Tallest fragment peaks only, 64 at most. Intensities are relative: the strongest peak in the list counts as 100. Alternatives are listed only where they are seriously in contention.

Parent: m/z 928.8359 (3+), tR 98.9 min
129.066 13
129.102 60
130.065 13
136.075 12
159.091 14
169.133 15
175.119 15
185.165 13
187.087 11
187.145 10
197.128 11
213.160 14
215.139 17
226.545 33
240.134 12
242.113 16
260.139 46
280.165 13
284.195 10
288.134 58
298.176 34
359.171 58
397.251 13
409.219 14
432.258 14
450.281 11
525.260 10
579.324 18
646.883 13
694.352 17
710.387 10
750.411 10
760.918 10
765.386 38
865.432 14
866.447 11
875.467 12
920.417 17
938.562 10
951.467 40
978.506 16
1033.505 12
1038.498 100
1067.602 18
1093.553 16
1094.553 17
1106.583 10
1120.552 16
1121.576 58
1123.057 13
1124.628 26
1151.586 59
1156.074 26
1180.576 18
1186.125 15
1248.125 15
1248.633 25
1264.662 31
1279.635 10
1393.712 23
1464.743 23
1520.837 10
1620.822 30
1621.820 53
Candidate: ITTVKPQGLEGPVAELLSWADEFRK (firm)
Formula: C127H202N32O38 | Calculated monoisotopic mass: 2783.4858 Da | Precursor error: +0.0 ppm | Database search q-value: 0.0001 | Organism: Fervidobacterium pennivorans | Measured neutral mass: 2783.486 Da
Fragment annotation:
129.066 13 unassigned
129.102 60 y1-H2O
130.065 13 unassigned
136.075 12 unassigned
159.091 14 immonium W
169.133 15 unassigned
175.119 15 unassigned
185.165 13 unassigned
187.087 11 unassigned
187.145 10 a2
197.128 11 b2-H2O
213.160 14 unassigned
215.139 17 b2
226.545 33 unassigned
240.134 12 unassigned
242.113 16 unassigned
260.139 46 unassigned
280.165 13 unassigned
284.195 10 unassigned
288.134 58 unassigned
298.176 34 b3-H2O
359.171 58 unassigned
397.251 13 unassigned
409.219 14 unassigned
432.258 14 unassigned
450.281 11 y3
525.260 10 unassigned
579.324 18 y4
646.883 13 unassigned
694.352 17 y5
710.387 10 unassigned
750.411 10 unassigned
760.918 10 b15^2
765.386 38 y6
865.432 14 unassigned
866.447 11 unassigned
875.467 12 unassigned
920.417 17 unassigned
938.562 10 b9
951.467 40 y7
978.506 16 unassigned
1033.505 12 unassigned
1038.498 100 y8
1067.602 18 b10
1093.553 16 unassigned
1094.553 17 unassigned
1106.583 10 unassigned
1120.552 16 unassigned
1121.576 58 y20^2
1123.057 13 unassigned
1124.628 26 b11
1151.586 59 y9
1156.074 26 unassigned
1180.576 18 unassigned
1186.125 15 unassigned
1248.125 15 unassigned
1248.633 25 unassigned
1264.662 31 y10
1279.635 10 unassigned
1393.712 23 y11
1464.743 23 y12
1520.837 10 b15
1620.822 30 unassigned
1621.820 53 unassigned
Likely also present: IVAVSDVSGGLYNENGLDIDDLIAYR, charge 3, m/z 927.80; its peaks: y1 (175.119) | b2 (213.160) | b3 (284.195) | y3 (409.219) | y6 (750.411) | y9 (1093.553)

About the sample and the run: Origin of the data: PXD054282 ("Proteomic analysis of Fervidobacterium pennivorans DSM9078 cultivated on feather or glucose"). The sample was prepared from Fervidobacterium pennivorans DSM 9078. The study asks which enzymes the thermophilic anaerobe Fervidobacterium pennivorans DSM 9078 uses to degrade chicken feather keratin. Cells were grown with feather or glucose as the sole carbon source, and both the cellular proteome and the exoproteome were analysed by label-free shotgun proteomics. Sample conditions: strain: DSM 9078; genome: CP003260. The sample was digested using trypsin. MS/MS acquired on Orbitrap Exploris 480.